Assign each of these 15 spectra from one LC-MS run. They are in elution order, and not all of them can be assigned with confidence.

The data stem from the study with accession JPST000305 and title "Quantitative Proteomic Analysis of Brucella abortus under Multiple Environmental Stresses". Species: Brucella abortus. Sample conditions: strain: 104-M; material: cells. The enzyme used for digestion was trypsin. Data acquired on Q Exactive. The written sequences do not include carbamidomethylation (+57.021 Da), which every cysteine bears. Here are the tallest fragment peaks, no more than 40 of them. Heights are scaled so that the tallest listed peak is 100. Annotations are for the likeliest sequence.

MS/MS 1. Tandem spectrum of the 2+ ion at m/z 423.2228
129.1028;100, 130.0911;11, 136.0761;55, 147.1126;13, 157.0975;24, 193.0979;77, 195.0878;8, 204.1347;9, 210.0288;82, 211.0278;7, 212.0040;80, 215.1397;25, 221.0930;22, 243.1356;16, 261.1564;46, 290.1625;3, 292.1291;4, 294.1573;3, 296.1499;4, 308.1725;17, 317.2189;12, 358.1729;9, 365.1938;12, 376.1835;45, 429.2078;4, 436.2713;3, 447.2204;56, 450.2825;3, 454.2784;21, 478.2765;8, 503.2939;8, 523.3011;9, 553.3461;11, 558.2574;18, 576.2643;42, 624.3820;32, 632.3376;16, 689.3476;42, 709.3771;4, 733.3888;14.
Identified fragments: nothing assigned
Interpretation: not identified
Observed mass: 844.431 Da
Several fragments fit a peptide of similar m/z: GYAVHGIK [z=2] - y1 147.1126, b2 221.0930, b3 292.1291, y3 317.2189, y4 454.2784, y5 553.3461, y6 624.3820

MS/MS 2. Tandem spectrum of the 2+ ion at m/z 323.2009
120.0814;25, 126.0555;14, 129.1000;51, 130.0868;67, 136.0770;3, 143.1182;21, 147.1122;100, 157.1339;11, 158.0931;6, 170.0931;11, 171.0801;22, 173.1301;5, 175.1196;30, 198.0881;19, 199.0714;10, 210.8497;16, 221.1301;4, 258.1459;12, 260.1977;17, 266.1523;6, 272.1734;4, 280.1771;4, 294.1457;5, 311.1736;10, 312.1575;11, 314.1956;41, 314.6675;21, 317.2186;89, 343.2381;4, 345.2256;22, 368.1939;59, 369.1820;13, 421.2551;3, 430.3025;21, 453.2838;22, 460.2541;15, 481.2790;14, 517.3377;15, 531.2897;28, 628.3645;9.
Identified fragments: nothing assigned
Interpretation: not identified
Observed mass: 644.387 Da

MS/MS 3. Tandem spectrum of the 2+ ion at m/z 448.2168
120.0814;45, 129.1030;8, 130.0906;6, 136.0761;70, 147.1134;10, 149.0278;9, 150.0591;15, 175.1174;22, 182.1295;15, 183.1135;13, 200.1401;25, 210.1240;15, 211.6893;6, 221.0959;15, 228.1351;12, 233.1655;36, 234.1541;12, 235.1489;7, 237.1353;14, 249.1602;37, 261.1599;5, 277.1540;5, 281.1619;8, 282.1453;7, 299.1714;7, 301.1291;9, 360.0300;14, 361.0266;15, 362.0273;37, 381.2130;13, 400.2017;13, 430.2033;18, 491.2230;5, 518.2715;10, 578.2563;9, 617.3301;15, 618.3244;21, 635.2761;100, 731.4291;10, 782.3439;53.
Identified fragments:
175.1174  y1 +R
491.2230  y4 +SND
578.2563  y5 +S
635.2761  y6 +G
782.3439  y7 +F
261.1599  b2 +IF
233.1655  a2
120.0814  imm F
Interpretation: IFGSSNDR
Estimated confidence: 0.85
Modifications: none | Elemental formula: C37H58N12O14 | Intensity explained: 36% | Taxon: Brucella abortus | Observed mass: 894.419 Da

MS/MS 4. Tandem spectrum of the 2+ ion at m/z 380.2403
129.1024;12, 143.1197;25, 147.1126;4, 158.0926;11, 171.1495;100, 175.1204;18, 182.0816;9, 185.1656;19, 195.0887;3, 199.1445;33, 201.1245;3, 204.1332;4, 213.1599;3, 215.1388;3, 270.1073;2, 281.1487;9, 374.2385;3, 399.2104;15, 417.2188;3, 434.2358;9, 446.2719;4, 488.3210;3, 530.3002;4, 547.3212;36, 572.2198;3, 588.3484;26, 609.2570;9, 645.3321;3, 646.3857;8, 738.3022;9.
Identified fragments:
175.1204  y1 +R
434.2358  y4 +TGT
547.3212  y5 +I
646.3857  y6 +V
213.1599  b2 +IV
158.0926  y1-NH3
530.3002  y5-NH3
185.1656  a2
Interpretation: IVITGTR
Estimated confidence: 0.85
Modifications: none | Elemental formula: C33H62N10O10 | Intensity explained: 28% | Taxon: Brucella abortus | Observed mass: 758.466 Da

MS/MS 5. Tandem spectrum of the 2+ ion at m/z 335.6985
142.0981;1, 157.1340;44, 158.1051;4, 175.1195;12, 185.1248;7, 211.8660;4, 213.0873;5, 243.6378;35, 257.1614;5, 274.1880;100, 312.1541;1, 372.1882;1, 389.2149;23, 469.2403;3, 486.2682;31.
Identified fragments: nothing assigned
Interpretation: no confident match
Observed mass: 669.382 Da

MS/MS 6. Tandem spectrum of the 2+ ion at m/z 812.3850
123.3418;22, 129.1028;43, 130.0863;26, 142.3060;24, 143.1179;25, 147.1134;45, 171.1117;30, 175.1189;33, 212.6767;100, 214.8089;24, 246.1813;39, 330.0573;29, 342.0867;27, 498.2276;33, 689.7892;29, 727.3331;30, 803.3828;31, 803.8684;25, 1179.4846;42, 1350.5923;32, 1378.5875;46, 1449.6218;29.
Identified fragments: nothing assigned
Interpretation: no reliable match
Observed mass: 1622.755 Da

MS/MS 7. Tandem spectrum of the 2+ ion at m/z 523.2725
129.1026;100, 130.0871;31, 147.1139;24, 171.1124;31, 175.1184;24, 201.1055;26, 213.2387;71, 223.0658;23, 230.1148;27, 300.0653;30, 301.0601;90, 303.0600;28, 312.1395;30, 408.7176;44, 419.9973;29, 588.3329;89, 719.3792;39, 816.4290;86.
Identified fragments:
147.1139  y1 +K
588.3329  y5
719.3792  y6 +M
816.4290  y7 +P
408.7176  y7^2+
230.1148  b3 +AGT
129.1026  y1-H2O
130.0871  y1-NH3
Interpretation: AGTPMAEIQK
Estimated confidence: 0.90
Modifications: none | Elemental formula: C44H76N12O15S | Intensity explained: 54% | Taxon: Brucella abortus | Observed mass: 1044.530 Da

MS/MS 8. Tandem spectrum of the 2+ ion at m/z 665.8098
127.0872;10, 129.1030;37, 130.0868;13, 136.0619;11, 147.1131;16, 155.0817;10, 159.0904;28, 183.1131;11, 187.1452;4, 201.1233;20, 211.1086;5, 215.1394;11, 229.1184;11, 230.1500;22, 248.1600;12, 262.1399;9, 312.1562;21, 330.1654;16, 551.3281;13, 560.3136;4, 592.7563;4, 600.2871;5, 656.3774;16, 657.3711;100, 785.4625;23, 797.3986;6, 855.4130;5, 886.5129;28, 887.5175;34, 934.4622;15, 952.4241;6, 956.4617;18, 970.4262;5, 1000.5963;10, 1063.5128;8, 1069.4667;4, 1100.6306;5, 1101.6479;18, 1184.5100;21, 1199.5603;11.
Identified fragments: nothing assigned
Interpretation: unknown
Observed mass: 1329.605 Da
Several fragments fit a peptide of similar m/z: EVTLTKPAGSLGR [z=2] - b2 229.1184, b3 330.1654, y6 560.3136, y7 657.3711, y8 785.4625, y9 886.5129

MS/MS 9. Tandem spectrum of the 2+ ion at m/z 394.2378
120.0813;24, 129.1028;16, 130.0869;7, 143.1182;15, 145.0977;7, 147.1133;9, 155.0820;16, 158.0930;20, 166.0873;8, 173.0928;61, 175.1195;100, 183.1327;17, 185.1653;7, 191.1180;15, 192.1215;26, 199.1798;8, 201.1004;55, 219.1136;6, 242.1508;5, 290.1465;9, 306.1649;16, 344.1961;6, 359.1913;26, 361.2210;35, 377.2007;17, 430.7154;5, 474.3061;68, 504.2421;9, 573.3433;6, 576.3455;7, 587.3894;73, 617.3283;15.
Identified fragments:
175.1195  y1 +R
361.2210  y3 +SV
474.3061  y4 +I
587.3894  y5 +I
158.0930  y1-NH3
344.1961  y3-NH3
173.0928  a2
Interpretation: AEIISVR
Estimated confidence: 0.80
Observed mass: 786.461 Da

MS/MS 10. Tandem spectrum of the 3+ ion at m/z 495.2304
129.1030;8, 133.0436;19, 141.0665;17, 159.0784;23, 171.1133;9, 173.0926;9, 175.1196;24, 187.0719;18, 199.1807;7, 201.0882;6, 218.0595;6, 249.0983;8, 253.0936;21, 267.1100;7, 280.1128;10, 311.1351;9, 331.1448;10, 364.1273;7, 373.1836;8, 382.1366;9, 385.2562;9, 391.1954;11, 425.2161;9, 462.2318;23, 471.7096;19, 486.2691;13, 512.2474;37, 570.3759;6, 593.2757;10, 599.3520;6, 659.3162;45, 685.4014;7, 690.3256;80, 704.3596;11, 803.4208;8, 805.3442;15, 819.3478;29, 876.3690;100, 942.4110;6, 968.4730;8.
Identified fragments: nothing assigned
Interpretation: unidentified
Observed mass: 1482.669 Da
Several fragments fit a peptide of similar m/z: GEILEHDPMASER [z=3] - y1 175.1196, b2 187.0719, y3 391.1954, y4 462.2318, y5 593.2757, y6 690.3256, y8 942.4110

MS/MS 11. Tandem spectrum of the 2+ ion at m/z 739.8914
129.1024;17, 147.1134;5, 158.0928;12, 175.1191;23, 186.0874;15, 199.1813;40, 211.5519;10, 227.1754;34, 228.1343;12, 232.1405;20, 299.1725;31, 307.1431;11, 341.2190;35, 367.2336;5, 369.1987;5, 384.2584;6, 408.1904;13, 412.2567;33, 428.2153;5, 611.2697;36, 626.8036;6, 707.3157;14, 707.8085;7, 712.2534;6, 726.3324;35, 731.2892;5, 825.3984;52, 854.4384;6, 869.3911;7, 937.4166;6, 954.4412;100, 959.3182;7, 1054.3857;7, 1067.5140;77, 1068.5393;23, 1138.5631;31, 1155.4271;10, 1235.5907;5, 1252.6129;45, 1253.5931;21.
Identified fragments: nothing assigned
Interpretation: not identified
Observed mass: 1477.768 Da

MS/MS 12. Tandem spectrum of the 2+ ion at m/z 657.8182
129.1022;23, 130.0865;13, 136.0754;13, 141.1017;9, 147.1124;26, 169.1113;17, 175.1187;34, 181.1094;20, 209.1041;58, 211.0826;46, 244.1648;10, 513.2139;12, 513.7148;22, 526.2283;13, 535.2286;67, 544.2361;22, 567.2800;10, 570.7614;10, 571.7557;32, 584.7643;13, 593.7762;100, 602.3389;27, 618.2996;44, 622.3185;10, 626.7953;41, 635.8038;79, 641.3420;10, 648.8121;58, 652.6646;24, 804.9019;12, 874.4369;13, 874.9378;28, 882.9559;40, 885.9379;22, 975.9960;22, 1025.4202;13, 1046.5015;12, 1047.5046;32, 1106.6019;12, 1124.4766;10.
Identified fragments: nothing assigned
Interpretation: unassigned
Observed mass: 1313.622 Da

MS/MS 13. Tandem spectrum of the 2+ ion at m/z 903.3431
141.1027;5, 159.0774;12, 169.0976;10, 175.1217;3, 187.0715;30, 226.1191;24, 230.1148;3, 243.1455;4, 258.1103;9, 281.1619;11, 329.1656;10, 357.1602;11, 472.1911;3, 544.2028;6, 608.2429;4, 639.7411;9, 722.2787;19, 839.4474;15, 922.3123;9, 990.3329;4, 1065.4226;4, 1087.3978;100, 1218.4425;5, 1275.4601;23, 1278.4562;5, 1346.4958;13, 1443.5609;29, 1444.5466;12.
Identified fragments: nothing assigned
Interpretation: unassigned
Observed mass: 1804.672 Da

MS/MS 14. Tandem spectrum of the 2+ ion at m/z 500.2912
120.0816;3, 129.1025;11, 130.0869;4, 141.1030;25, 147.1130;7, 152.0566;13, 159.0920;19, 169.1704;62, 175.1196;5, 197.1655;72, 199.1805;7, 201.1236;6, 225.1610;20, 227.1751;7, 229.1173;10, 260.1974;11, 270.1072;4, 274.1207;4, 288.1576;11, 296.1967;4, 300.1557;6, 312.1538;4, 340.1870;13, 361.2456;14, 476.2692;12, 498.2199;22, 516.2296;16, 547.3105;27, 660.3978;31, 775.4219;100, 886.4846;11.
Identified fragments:
147.1130  y1 +K
260.1974  y2 +L
476.2692  y4 +SE
547.3105  y5 +A
886.4846  y8 +ELP
129.1025  y1-H2O
130.0869  y1-NH3
Interpretation: IELPASELK
Estimated confidence: 0.90
Modifications: none | Elemental formula: C45H78N10O15 | Intensity explained: 15% | Taxon: Brucella abortus | Observed mass: 998.568 Da

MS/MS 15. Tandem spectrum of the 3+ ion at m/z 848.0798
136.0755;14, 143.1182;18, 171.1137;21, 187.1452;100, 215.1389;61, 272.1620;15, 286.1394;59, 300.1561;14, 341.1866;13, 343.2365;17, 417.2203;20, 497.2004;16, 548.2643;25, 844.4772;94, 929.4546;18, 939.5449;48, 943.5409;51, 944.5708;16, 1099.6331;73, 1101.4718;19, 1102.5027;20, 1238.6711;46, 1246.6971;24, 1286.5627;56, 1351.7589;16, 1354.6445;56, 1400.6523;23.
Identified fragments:
417.2203  y5
548.2643  y6 +M
929.4546  y9 +MLH
1101.4718  y11 +GD
1286.5627  y13 +GQ
215.1389  b2 +TI
187.1452  a2
300.1561  internal-LGE
Interpretation: TILGEMGAEQLLGQGDMLHMAGGGR
Estimated confidence: 0.90
Modifications: none | Elemental formula: C105H176N32O35S3 | Intensity explained: 33% | Taxon: Brucella abortus | Observed mass: 2541.218 Da